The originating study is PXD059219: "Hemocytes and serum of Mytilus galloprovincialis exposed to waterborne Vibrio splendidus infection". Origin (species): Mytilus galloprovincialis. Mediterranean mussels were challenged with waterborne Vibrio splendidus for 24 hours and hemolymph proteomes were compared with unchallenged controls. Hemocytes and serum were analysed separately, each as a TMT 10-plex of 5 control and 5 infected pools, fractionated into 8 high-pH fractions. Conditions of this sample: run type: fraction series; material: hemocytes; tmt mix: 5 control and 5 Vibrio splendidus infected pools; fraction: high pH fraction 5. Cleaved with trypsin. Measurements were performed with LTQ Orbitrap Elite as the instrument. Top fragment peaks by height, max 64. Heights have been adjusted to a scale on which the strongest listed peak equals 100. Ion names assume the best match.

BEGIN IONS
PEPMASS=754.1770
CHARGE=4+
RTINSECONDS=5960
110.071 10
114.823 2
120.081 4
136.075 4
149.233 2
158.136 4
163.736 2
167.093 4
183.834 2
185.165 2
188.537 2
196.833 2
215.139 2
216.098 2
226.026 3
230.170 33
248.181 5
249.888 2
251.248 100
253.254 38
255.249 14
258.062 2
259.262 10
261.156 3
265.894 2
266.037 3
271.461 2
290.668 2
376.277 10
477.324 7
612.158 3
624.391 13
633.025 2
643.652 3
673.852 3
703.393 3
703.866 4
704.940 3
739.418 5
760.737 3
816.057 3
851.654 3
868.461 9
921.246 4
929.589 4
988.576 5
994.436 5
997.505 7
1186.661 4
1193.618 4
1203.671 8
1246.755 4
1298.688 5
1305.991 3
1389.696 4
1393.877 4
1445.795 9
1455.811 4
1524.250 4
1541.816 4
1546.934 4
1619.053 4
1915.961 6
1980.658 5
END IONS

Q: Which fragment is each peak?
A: y1 at 376.277; y2 at 477.324; y3 at 624.391; y4 at 739.418; y5 at 868.461; y6 at 997.505; y8 at 1455.811; b5 at 988.576; b7 at 1203.671; b9 at 1445.795; imm F at 120.081; cleaved tag at 230.170

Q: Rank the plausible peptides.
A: [+229.1629]-K[+229.1629]GESQTNIEITK[+229.1629]EEDFTK[+229.1629]
Certainty: 99%